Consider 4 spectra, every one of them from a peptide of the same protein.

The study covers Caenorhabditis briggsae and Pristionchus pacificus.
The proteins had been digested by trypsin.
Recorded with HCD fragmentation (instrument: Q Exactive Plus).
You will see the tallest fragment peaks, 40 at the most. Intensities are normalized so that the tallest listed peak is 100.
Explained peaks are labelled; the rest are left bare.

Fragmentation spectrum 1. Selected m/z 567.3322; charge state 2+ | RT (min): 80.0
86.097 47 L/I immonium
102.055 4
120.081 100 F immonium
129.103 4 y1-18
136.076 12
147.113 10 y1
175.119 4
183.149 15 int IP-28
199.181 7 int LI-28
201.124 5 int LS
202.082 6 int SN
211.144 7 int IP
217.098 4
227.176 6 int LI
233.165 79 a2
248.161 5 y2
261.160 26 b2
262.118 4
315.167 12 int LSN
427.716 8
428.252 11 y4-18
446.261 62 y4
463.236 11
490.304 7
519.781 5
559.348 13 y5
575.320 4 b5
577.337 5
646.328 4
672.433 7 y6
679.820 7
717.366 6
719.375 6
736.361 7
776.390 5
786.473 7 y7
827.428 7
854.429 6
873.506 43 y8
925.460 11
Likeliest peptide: FLSNLIPTTK
Match probability: 99%
Other possibilities: none found
Probable second peptide in the scan: FNIRDPESYSPFVK, charge 3, m/z 566.95; its peaks: 262.118 is b2, 490.304 is y4, 577.337 is y5, 646.328 is b5, 827.428 is y7

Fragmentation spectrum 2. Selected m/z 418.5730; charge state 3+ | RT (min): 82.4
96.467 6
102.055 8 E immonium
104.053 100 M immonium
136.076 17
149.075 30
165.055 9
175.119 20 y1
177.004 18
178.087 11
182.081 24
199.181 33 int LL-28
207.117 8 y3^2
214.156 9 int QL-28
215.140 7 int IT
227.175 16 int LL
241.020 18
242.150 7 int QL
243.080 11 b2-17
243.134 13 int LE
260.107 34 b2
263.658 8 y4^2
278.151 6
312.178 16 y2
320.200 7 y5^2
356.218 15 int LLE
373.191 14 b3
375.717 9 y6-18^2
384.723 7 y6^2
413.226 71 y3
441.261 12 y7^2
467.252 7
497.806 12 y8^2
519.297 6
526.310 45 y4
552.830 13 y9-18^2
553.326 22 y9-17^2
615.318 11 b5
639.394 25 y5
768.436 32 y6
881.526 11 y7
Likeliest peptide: MQLLEIITHR
Match probability: 99%
Other possibilities: none found

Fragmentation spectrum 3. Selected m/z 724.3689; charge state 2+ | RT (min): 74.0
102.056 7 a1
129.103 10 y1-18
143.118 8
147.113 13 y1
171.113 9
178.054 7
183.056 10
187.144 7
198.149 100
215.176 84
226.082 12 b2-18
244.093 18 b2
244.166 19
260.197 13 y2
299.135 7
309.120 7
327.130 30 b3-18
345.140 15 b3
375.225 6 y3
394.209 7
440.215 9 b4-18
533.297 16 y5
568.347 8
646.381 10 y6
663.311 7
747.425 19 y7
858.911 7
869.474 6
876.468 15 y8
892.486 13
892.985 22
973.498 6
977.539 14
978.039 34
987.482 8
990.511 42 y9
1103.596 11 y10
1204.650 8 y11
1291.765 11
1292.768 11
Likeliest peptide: ENTLNETLSADLK
Match probability: 99%
Other possibilities: none found

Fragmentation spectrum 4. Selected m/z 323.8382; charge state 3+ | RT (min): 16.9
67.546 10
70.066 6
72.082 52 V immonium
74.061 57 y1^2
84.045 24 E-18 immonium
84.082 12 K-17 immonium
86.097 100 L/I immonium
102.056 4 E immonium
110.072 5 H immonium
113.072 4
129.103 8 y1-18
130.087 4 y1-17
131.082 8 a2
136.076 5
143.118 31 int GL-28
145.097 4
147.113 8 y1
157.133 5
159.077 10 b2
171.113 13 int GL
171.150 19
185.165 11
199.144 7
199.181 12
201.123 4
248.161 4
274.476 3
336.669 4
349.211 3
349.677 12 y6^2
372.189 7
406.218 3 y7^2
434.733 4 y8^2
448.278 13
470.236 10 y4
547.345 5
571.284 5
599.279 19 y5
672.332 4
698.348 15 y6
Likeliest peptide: TGLVEGHEK
Match probability: 99%
Other possibilities: none found

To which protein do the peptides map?
Trifunctional enzyme subunit alpha, mitochondrial (WBGene00099283, A0A2A6BV34, Pristionchus pacificus).

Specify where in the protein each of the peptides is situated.
ENTLNETLSADLK (52-64), TGLVEGHEK (302-310), FLSNLIPTTK (416-425), MQLLEIITHR (497-506).

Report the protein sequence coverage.
Covered residues: 42/753 (6%).